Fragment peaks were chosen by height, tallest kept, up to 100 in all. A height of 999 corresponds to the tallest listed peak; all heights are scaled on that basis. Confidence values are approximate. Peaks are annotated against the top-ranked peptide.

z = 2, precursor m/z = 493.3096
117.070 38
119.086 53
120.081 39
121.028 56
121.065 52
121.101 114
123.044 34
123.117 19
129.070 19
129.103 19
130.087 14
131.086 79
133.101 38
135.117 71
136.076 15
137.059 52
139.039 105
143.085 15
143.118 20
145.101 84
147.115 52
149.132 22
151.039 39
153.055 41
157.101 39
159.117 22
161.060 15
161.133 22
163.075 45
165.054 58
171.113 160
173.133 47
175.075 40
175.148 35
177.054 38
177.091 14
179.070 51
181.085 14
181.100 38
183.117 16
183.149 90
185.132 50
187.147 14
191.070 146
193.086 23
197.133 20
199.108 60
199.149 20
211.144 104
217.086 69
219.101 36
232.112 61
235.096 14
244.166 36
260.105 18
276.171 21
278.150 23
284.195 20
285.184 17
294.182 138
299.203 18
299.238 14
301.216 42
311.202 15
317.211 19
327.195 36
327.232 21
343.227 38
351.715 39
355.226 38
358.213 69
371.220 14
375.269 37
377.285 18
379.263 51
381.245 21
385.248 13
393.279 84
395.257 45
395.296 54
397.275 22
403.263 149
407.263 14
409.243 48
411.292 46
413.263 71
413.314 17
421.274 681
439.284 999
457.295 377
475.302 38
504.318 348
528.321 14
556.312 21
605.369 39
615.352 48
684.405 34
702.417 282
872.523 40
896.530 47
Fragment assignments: 120.081 is immonium F; 129.103 is y1-H2O; 130.087 is y1-NH3; 143.118 is a2; 147.115 is y1; 171.113 is b2; 276.171 is y2-H2O; 284.195 is b3; 294.182 is y2; 351.715 is y6++; 381.245 is b4; 407.263 is y3; 504.318 is y4; 605.369 is y5; 684.405 is y6-H2O; 702.417 is y6; 872.523 is y8
Putative peptide: IGIPTPLFK (0.99)
Modified residues: none | Theoretical neutral mass: 984.6008 Da | Share of listed intensity explained: 19% | Neutral mass: 984.605 Da

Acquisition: The sample originates from Solanum lycopersicum. Conditions of this sample: strain: Micro-Tom; material: stamens from 10 mm floral buds. Protease: trypsin. Analysis was carried out on Q Exactive.